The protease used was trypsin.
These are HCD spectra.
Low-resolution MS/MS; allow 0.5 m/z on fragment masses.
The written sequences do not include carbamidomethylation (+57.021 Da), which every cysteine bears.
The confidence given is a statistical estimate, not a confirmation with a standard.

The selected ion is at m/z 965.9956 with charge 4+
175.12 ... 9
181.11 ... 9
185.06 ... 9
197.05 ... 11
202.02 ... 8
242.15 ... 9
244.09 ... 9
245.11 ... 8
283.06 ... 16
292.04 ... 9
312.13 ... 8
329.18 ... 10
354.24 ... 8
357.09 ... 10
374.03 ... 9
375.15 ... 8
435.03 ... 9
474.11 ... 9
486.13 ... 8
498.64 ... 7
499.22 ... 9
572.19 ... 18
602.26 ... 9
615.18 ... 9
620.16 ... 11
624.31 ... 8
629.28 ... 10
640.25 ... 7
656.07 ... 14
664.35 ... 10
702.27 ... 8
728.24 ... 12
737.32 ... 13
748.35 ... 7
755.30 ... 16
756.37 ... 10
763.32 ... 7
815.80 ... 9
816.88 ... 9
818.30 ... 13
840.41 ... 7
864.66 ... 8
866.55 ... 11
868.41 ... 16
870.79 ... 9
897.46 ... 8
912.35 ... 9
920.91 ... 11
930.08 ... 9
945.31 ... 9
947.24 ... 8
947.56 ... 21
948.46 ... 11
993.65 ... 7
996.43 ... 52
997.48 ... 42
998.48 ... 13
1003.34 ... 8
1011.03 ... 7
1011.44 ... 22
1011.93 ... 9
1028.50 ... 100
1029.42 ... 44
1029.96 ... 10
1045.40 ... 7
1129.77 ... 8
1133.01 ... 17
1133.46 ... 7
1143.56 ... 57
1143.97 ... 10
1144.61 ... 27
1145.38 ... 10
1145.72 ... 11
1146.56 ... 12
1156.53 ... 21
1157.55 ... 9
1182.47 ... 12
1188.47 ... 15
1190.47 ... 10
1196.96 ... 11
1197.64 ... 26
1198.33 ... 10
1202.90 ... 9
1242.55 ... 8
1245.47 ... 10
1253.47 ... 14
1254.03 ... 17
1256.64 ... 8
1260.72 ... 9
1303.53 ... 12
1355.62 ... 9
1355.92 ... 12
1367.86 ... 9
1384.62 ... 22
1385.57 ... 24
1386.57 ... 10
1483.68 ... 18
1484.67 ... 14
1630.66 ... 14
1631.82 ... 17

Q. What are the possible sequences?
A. VPGQPFELQFLVLENEYQVFVNNKPICQFAHR
Assignment confidence: 0.98

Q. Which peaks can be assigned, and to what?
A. 175.12 y1, 312.13 y2, 818.30 y6, 1028.50 y8, 1156.53 y9, 1384.62 y11, 1483.68 y12, 1630.66 y13, 1011.03 y16++, 1133.01 y18++, 1196.96 y19++, 1254.03 y20++, 197.05 b2, 755.30 b7, 868.41 b8, 996.43 b9, 498.64 b9++, 1143.56 b10, 1256.64 b11, 1355.62 b12, 920.91 b16++, 640.25 y5-H2O, 737.32 b7-H2O, 993.65 b17-H2O++, 840.41 a8, 756.37 b7 13C, 997.48 b9 13C, 1029.42 y8 13C, 1157.55 y9 13C, 1484.67 y12 13C, 1631.82 y13 13C